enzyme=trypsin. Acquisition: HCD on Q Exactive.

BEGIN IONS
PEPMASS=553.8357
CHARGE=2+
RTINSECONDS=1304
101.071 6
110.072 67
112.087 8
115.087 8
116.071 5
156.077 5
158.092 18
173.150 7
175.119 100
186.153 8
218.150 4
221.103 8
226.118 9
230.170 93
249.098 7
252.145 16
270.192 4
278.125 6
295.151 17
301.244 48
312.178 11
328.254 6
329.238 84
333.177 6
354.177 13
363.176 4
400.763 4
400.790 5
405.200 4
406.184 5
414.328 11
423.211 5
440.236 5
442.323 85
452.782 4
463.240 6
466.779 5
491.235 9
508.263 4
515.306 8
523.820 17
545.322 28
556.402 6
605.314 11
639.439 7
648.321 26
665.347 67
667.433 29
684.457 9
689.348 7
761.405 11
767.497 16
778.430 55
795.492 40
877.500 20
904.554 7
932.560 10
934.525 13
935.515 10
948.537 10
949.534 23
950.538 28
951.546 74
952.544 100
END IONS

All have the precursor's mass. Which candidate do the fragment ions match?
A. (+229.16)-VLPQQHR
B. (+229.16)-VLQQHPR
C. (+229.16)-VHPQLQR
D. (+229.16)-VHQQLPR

A, namely (+229.16)-VLPQQHR.

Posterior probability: 98%
Fragment annotation: {"imm(Q)": 101.071, "imm(H)": 110.072, "imm(R-NH3)": 112.087, "y1-NH3": 158.092, "y1": 175.119, "PQ internal": 226.118, "tag ion": 230.170, "y2-NH3": 295.151, "a1": 301.244, "y2": 312.178, "b1": 329.238, "y5++": 333.177, "PQQ internal": 354.177, "a2": 414.328, "y3-NH3": 423.211, "y3": 440.236, "b2": 442.323, "b6++": 466.779, "PQQH internal": 491.235, "precursor-NH3++": 545.322, "a4": 639.439, "y5-NH3": 648.321, "y5": 665.347, "b4": 667.433, "y6-NH3": 761.405, "a5": 767.497, "y6": 778.430, "b5": 795.492, "a6": 904.554, "b6": 932.560}